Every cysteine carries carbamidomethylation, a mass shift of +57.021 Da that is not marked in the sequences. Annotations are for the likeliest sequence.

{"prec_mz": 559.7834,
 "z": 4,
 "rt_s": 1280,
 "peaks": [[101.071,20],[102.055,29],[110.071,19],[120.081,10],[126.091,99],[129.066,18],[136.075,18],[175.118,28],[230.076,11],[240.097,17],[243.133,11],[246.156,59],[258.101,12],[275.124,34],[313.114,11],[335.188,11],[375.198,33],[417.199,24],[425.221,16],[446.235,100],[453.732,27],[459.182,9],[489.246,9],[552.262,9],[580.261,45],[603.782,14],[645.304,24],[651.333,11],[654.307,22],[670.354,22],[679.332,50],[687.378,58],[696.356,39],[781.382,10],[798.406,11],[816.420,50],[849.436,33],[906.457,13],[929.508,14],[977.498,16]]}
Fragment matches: 175.12 y1 | 246.16 y2 | 375.20 y3 | 446.24 y4 | 687.38 y6 | 816.42 y7 | 929.51 y8 | 275.12 b2 | 417.20 b4 | 580.26 b5 | 679.33 b6 | 849.44 b7 | 425.22 b7++ | 906.46 b8 | 453.73 b8++ | 977.50 b9 | 489.25 b9++ | 603.78 b11++ | 654.31 b12++ | 670.35 y6-NH3 | 335.19 y6-H2O++ | 798.41 y7-H2O | 645.30 b12-H2O++ | 651.33 a6 | 129.07 internal-GA | 230.08 internal-ND | 243.13 internal-LE | 101.07 imm Q | 102.06 imm E | 110.07 imm H | 126.09 imm K(ac)-NH3 | 136.08 imm Y
Top candidate: HHAAYVK(ac)GANDTLEQLAEAR
ID confidence: almost certain, 99%
Not ruled out: none close
Mods: acetylation on K7
Molecular formula: C96H150N30O32
Theoretical neutral mass: 2235.1032 Da
Mass error: +0.6 ppm
Matched intensity: 89%
Cleavages seen: 15 of 19
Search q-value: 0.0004
Order not shown by the fragments: N10-D11, Q15-L16

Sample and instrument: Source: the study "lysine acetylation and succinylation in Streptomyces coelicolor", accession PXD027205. Species sampled: Streptomyces coelicolor. The study maps lysine acetylation and succinylation in Streptomyces coelicolor and tests how deleting the sirtuin-type deacylases CobB1 and CobB2 changes them. Wild type was profiled for the acetylome, and wild type, ∆SccobB1 and ∆SccobB2 were quantified in three biological replicates after antibody enrichment of acetylated or succinylated peptides. Sample details: strain: M145; material: mycelium cells; medium: TSB with 50 mM glucose; time: log phase, 2 days. The digestion used trypsin. The measurements used Q Exactive HF-X as the mass spectrometer and HCD for fragmentation.